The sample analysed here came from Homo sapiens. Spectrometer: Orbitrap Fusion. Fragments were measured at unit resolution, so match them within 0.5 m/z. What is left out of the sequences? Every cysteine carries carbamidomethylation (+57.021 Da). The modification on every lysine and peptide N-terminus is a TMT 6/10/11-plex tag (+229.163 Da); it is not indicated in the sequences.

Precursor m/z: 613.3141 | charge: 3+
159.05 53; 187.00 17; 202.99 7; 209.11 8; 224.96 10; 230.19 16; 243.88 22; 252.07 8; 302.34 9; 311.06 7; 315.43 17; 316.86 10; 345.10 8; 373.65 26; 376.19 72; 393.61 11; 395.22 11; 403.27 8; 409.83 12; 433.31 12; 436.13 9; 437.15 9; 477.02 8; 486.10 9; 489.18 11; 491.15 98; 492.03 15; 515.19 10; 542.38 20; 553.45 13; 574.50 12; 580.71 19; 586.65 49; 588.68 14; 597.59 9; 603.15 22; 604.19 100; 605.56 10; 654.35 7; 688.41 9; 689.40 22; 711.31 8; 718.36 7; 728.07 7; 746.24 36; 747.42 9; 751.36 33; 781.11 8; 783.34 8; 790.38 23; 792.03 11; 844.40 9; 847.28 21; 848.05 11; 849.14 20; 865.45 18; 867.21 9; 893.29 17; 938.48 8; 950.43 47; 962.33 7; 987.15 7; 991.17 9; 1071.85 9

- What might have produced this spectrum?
  SVS[Phospho]FGGFGWIDK, strong / S[Phospho]VSFGGFGWIDK, very weak
The fragments leave the site open.

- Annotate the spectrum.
  604.19 -> y3; 491.15 -> y2; 376.19 -> y1; 159.05 -> Imm-W; 950.43 -> b8-H3PO4; 746.24 -> b6-H3PO4; 373.65 -> b6-H3PO4++; 790.38 -> y4; 847.28 -> y5; 580.71 -> p-H3PO4+++; 492.03 -> y2 isotope; 747.42 -> b6-H3PO4 isotope; 844.40 -> b6

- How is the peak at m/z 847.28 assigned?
  The ion y5 accounts for m/z 847.28: the last 5 residues (GWIDK), charge 1+.

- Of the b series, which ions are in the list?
  b6.